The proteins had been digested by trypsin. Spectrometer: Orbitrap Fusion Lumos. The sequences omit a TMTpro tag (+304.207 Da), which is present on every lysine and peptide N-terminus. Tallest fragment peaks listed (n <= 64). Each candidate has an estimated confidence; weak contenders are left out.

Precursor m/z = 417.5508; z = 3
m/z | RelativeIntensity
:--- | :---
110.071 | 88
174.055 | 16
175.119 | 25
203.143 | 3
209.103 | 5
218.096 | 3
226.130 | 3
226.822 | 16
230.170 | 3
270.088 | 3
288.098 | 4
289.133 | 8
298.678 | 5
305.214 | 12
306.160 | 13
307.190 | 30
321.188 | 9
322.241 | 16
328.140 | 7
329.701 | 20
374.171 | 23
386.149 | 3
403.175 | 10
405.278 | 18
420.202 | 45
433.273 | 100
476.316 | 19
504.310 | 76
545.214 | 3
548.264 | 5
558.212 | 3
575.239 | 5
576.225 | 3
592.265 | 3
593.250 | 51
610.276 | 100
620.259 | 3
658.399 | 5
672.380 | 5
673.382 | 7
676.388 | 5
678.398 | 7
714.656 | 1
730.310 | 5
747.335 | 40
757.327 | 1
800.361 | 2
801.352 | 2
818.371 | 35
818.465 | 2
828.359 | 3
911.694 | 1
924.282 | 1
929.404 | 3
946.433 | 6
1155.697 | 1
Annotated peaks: imm H (110.071) | y1+ (175.119) | internal AH (209.103) | y2-NH3+ (289.133) | tag ion (305.214) | y2+ (306.160) | b3++ (321.188) | internal HW[+3.9949] (328.140) | y5++ (374.171) | y3-NH3+ (403.175) | a1+ (405.278) | y3+ (420.202) | b1+ (433.273) | a2+ (476.316) | b2+ (504.310) | y4-H2O+ (592.265) | y4-NH3+ (593.250) | y4+ (610.276) | y5-NH3+ (730.310) | y5+ (747.335) | y6-NH3+ (801.352) | y6+ (818.371)
Proposed sequence: QAHW[+3.9949]NMR - probable, 90%
Molecular formula: C47[13C]7H84N16[15N]2O14S
Monoisotopic mass: 1249.6311 Da
Error: -0.4 ppm
Share of listed intensity explained: 78%
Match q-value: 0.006
Observed mass: 1249.631 Da
Order not shown by the fragments: none